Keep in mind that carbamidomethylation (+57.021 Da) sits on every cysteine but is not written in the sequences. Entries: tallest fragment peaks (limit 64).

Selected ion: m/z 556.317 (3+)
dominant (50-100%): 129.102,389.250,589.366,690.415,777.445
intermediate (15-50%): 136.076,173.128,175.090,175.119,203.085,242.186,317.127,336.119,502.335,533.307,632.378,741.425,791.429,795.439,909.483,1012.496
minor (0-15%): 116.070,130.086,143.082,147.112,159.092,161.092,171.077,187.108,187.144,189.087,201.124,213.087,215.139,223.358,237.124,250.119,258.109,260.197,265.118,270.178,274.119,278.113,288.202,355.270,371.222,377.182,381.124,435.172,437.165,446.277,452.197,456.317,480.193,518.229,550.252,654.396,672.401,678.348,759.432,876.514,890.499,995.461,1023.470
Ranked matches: {"LKITYGDVSTSITLR": 0.99}
Mods: none | Chemical formula: C74H127N19O24 | Share of listed intensity explained: 54% | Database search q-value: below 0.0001 | Protein: Uncharacterized protein (NVIE_016740, A0A060HS03) | Neutral mass: 1665.929 Da | Residues the ladder does not order: L1-K2, Y5-D7
Peak identities: 136.076 [imm(Y)]; 161.092 [ST-CO internal]; 171.077 [ST-H2O internal]; 173.128 [SI-CO internal]; 175.119 [y1]; 187.108 [VS internal]; 187.144 [IT-CO internal]; 189.087 [ST internal]; 201.124 [SI internal]; 215.139 [IT internal]; 237.124 [TY-CO internal]; 242.186 [b2]; 265.118 [TY internal]; 288.202 [y2]; 336.119 [YGD internal]; 355.270 [b3]; 389.250 [y3]; 437.165 [TYGD internal]; 456.317 [b4]; 502.335 [y4]; 589.366 [y5]; 672.401 [y6-H2O]; 690.415 [y6]; 759.432 [y7-H2O]; 777.445 [y7]; 791.429 [b7]; 876.514 [y8]; 890.499 [b8]

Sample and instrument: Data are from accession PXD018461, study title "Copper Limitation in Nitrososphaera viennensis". organism=Nitrososphaera viennensis EN76. Proteolysis was carried out with trypsin. The spectra were recorded on Q Exactive Plus. Peaks come from MaxQuant's processed lists, in which most multiply charged fragments are given as 1+.